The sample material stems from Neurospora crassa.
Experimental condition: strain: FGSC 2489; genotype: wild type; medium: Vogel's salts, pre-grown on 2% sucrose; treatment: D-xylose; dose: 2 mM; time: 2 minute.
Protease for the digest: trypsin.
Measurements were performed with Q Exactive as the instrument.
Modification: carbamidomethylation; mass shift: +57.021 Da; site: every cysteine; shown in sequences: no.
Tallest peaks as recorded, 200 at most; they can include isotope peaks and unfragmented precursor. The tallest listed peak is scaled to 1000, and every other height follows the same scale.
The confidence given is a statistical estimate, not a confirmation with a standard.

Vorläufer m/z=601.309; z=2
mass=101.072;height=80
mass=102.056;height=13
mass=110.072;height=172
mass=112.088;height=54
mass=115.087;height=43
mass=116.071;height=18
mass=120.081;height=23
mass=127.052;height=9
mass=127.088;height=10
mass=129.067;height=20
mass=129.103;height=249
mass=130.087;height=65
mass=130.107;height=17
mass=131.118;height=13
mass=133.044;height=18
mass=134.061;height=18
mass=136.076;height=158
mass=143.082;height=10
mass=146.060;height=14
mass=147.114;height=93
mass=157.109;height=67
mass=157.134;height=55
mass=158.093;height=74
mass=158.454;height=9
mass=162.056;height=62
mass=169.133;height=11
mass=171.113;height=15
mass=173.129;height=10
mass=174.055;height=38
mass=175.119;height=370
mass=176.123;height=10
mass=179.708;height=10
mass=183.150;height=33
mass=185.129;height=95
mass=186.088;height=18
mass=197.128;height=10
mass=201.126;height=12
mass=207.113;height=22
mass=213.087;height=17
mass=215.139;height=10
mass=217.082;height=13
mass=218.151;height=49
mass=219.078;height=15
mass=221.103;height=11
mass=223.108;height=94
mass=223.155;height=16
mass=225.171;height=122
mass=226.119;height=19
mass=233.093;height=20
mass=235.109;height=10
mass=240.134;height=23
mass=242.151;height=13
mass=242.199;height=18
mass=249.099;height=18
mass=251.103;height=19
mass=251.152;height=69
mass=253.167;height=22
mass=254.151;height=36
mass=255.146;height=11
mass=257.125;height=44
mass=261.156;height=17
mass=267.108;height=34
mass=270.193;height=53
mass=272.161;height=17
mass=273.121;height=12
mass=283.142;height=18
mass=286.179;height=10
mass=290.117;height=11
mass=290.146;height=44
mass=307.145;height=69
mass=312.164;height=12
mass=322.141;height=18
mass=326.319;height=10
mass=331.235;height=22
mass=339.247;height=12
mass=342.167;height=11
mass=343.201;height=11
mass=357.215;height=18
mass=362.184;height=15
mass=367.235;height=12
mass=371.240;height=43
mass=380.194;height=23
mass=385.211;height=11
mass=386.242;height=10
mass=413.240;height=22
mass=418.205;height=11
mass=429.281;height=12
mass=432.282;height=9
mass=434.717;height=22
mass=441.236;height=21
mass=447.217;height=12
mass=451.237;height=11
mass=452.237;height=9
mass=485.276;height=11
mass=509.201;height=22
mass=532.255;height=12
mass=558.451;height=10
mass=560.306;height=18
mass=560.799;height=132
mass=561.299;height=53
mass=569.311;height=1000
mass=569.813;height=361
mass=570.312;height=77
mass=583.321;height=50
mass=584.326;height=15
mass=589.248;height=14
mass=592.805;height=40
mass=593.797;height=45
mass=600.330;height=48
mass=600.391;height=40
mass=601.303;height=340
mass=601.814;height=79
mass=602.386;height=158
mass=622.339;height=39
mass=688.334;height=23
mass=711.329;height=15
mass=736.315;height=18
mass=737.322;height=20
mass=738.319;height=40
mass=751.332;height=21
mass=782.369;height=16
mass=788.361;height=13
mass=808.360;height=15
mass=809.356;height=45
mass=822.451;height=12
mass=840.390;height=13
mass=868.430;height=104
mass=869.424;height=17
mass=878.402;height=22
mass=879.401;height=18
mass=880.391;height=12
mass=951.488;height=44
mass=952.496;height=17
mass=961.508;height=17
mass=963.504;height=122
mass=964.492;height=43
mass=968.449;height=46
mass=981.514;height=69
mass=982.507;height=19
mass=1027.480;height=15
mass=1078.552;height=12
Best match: RLPM(ox)GVNAGDR
Confidence in the match: 90%
Calculated monoisotopic mass: 1200.6033 Da; Share of listed intensity explained: 38%; Bonds covered: 6 of 10; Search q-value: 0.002; From protein: Chaperonin (NCU04334, Q7RX42); Residues: 62-72; Species: Neurospora crassa; Neutral mass: 1200.603 Da
Explained peaks:
175.12: y1
290.15: y2
418.21: y4
532.26: y5
688.33: y7
270.19: b2
1027.48: b10
157.11: y1-H2O
158.09: y1-NH3
273.12: y2-NH3
868.43: y9-CH4SO
981.51: y10-CH4SO
253.17: b2-NH3
963.50: b10-CH4SO
242.20: a2
339.25: a3
569.31: precursor-CH4SO 2+
592.81: precursor-NH3 2+
112.09: immonium R-NH3
176.12: y1 13C
569.81: precursor-CH4SO 2+ 13C
570.31: precursor-CH4SO 2+ 13C2